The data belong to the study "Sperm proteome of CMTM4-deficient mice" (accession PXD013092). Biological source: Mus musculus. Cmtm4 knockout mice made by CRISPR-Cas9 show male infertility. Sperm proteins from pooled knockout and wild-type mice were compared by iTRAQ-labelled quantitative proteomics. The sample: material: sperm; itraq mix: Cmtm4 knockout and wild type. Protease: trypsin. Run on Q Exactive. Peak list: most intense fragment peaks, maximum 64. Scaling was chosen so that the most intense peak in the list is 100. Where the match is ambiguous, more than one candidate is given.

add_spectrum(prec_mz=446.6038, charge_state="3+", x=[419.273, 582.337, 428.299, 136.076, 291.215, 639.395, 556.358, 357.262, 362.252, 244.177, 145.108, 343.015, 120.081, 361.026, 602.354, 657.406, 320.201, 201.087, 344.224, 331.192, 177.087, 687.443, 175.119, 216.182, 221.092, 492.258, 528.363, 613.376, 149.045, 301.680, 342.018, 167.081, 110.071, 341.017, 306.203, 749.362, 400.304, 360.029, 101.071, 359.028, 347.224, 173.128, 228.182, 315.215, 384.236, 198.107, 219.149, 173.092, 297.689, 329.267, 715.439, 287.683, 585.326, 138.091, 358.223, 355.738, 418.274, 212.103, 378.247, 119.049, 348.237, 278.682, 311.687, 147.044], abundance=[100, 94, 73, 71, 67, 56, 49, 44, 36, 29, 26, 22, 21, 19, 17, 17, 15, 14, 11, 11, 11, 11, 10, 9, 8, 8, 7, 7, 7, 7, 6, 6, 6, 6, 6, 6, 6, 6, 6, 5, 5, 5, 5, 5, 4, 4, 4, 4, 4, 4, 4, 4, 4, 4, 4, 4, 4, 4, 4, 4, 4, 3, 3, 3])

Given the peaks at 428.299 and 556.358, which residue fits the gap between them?
It works out to 128.059, which fits glutamine (Q) (residue mass 128.059).

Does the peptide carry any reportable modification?
Yes: an iTRAQ 4-plex tag on the N-terminus and an iTRAQ 4-plex tag on K10.

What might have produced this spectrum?
[+144.1021]-VIAQTVYGAK[+144.1021] 99%

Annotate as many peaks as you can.
101.071 imm Q; 136.076 imm Y; 145.108 intact tag; 216.182 a1; 221.092 int YG; 244.177 b1; 291.215 y1; 329.267 a2; 357.262 b2; 362.252 y2; 400.304 a3; 419.273 y3; 428.299 b3; 528.363 a4; 556.358 b4; 582.337 y4; 639.395 b5-H2O; 657.406 b5

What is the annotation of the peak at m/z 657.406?
For m/z 657.406, the assignment is b5: the first 5 residues (VIAQT), charge 1+.